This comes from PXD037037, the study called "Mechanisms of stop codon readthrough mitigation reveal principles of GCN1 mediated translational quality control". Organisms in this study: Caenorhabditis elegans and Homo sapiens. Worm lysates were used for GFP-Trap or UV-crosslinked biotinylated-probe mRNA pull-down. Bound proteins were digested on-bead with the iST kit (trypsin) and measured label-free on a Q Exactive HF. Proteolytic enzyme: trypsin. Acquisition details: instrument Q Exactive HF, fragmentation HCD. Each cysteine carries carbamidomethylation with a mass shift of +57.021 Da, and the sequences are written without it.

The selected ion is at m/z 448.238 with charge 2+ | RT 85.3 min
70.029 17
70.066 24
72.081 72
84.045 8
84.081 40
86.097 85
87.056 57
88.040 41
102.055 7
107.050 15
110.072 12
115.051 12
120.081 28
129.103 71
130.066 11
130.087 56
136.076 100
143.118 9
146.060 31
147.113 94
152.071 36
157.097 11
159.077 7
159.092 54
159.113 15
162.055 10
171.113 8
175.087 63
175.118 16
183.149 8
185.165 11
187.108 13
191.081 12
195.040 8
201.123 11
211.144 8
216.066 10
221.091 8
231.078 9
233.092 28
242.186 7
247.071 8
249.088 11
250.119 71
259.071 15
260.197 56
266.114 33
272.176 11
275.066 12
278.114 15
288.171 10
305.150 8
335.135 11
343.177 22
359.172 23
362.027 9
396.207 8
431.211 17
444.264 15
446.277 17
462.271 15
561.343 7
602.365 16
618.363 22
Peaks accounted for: 72.08 immonium V, 84.08 immonium K-NH3, 86.10 immonium L/I, 87.06 a1, 129.10 y1-H2O, 130.09 y1-NH3, 136.08 immonium Y, 147.11 y1, 157.10 internal GV, 159.09 immonium W, 221.09 internal YG, 242.19 y2-H2O, 250.12 a2, 260.20 y2, 278.11 b2, 335.14 b3, 359.17 internal GVW[Oxidation], 444.26 y3-H2O, 462.27 y3, 561.34 y4, 618.36 y5
Proposed sequence: NYGVW[Oxidation]LK
Conf.: medium, 75%
Neutral mass: 894.461 Da